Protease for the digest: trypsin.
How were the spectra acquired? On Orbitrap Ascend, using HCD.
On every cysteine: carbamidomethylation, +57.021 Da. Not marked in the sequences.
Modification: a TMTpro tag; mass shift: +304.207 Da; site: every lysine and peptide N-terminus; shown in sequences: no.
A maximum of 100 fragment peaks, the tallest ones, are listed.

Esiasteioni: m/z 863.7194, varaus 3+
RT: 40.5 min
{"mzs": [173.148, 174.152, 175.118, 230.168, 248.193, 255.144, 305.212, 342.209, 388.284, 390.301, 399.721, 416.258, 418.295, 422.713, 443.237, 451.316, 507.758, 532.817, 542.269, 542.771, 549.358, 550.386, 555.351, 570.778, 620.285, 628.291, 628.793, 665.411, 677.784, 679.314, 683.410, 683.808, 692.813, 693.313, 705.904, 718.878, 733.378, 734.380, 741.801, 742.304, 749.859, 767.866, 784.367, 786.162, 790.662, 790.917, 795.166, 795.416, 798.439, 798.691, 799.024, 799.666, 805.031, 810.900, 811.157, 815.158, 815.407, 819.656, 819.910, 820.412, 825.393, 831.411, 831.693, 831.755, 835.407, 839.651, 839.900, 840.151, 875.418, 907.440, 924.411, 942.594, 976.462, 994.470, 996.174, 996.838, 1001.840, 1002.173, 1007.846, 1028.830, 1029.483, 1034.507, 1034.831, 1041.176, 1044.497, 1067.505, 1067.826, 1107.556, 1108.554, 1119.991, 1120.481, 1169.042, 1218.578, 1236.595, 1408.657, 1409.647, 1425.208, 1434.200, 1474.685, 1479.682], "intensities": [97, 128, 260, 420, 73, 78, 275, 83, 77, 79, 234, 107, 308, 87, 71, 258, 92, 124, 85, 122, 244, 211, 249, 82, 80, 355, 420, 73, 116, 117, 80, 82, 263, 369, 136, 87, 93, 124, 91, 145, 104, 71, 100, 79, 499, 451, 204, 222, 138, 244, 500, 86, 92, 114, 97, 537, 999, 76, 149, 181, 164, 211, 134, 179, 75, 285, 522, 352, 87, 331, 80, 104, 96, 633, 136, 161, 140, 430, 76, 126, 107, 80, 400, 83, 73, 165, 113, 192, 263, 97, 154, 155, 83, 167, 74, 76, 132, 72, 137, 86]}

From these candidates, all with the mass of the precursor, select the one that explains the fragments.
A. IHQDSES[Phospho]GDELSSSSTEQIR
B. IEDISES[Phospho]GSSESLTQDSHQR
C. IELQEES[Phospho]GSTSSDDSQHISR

(A)
Matched b and y ions: 17 for A, 2 for B and 2 for C.

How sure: 95%
Fragment matches: y9 994.470 | b9-H3PO4++ isotope 628.793 | b10-H3PO4++ isotope 693.313 | b9-H3PO4++ 628.291 | y8 907.440 | b1 418.295 | intact tag 305.212 | y10 isotope 1108.554 | b10-H3PO4++ 692.813 | y1 175.118 | b2 555.351 | b4++ 399.721 | y10 1107.556 | y7 820.412 | y11 1236.595 | b10++ isotope 742.304 | b4 798.439 | y3 416.258 | y9-H2O 976.462 | y6 733.378 | b6++ 507.758 | b10++ 741.801 | b7-H3PO4++ 542.269 | b3++ 342.209 | y11-H2O 1218.578 | b8-H3PO4++ 570.778 | b3 683.410 | a1 390.301 | b5++ 443.237